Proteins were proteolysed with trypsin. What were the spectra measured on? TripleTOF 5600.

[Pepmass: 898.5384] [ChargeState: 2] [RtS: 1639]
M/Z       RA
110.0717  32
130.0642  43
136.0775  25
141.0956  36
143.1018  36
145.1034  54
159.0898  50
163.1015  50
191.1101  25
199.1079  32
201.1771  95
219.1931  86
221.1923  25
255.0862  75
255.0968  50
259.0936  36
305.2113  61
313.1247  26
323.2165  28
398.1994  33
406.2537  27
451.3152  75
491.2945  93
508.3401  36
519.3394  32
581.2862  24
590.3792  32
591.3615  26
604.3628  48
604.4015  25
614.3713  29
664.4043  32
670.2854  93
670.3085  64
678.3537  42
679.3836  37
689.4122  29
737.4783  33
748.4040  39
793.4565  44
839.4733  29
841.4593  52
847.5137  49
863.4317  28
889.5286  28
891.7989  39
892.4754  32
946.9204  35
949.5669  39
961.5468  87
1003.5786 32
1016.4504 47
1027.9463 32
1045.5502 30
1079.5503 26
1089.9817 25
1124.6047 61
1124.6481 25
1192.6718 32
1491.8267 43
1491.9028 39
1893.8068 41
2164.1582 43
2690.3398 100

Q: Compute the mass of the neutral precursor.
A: From (m/z − 1.00728) × 2 we get 1795.062 Da.

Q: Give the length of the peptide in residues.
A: Its length is 12 residues.

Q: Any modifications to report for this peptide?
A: Yes, specifically an iTRAQ 8-plex tag on the N-terminus and an iTRAQ 8-plex tag on K12.

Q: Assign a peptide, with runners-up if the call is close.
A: [iTRAQ8plex]-WISGVGVEGVGK[iTRAQ8plex] (high)

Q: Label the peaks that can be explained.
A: Imm-W 159.0898, intact tag 305.2113, y1 451.3152, b1 491.2945, y2 508.3401, y3-NH3 590.3792, y5 793.4565, b5 847.5137, parent-H2O²⁺ 889.5286, y7 949.5669, b7 1003.5786, y10 1192.6718

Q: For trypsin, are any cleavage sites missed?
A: None present.

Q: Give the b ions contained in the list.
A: b1, b5 and b7.